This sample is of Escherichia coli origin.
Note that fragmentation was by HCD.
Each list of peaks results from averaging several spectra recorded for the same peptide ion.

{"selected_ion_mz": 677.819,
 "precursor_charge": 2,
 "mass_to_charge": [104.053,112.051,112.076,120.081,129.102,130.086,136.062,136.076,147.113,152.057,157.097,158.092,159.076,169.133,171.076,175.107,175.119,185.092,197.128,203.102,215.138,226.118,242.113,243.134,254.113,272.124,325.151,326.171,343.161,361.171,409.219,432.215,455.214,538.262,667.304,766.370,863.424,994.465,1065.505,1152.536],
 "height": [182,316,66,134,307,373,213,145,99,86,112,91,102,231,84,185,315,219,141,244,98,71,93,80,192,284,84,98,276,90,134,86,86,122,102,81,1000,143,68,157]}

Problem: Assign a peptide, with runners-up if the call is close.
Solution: TTSAMPVEEAYR
Conf.: high

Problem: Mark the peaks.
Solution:
  104.05 imm. M
  136.08 imm. Y
  158.09 y1-NH3
  159.08 internal SA
  169.13 internal PV-CO
  175.11 a2
  175.12 y1
  185.09 b2-H2O
  197.13 internal PV
  203.10 b2
  272.12 b3-H2O
  326.17 internal PVE
  343.16 b4-H2O
  361.17 b4
  409.22 y3
  432.22 y7++
  455.21 internal PVEE
  538.26 y4
  667.30 y5
  766.37 y6
  863.42 y7
  994.47 y8
  1065.51 y9
  1152.54 y10

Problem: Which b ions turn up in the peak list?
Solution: b2 and b4.

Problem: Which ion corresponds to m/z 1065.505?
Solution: The ion at m/z 1065.505 is y9, corresponding to the last 9 residues (AMPVEEAYR), charge 1+.

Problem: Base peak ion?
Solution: mz=863.424; ion=y7; description=the last 7 residues (PVEEAYR), charge 1+

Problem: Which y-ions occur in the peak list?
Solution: y1, y3, y4, y5, y6, y7, y8, y9 and y10.